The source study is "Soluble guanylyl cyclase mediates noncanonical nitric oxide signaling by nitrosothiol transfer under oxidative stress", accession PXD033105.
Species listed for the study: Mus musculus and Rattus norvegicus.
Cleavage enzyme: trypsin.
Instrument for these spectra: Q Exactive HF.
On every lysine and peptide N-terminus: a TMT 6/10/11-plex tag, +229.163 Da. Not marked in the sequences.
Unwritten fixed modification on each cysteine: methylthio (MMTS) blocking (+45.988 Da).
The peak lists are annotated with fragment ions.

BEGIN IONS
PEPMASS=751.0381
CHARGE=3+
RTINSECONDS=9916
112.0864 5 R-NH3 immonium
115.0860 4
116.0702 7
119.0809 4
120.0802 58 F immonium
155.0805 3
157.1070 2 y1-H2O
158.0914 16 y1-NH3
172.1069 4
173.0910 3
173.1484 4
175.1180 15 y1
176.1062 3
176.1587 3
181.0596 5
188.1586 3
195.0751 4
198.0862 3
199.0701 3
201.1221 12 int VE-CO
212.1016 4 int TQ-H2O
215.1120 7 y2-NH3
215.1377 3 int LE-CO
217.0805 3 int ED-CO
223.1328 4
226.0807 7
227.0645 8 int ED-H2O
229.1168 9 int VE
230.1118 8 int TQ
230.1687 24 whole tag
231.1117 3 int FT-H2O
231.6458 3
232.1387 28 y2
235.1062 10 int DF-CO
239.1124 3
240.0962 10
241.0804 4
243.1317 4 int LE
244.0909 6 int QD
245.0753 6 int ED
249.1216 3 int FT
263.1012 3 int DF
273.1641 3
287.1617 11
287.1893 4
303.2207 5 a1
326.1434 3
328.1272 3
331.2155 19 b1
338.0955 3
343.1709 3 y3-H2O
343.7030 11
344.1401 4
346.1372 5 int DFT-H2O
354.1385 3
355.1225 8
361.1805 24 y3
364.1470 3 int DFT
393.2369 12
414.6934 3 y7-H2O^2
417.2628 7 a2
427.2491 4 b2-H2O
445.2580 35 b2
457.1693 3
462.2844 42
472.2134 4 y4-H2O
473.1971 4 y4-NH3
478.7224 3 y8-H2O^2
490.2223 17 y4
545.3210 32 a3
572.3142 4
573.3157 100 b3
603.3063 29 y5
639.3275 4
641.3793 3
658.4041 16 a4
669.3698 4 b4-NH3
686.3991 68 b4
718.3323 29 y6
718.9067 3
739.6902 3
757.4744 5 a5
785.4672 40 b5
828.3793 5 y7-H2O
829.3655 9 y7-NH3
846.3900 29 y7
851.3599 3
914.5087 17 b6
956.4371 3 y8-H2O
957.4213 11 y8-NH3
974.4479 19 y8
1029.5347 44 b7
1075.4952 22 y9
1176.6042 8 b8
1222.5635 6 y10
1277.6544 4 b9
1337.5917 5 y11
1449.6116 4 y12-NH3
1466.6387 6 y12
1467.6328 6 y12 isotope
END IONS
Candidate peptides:
1) TNQLVEDFTQQDLEEGR: 99%
Modified residues: only the fixed ones | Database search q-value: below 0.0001 | From protein: Chondroitin sulfate proteoglycan 4 (Cspg4, Q00657) | Order not fixed by the main ion series: none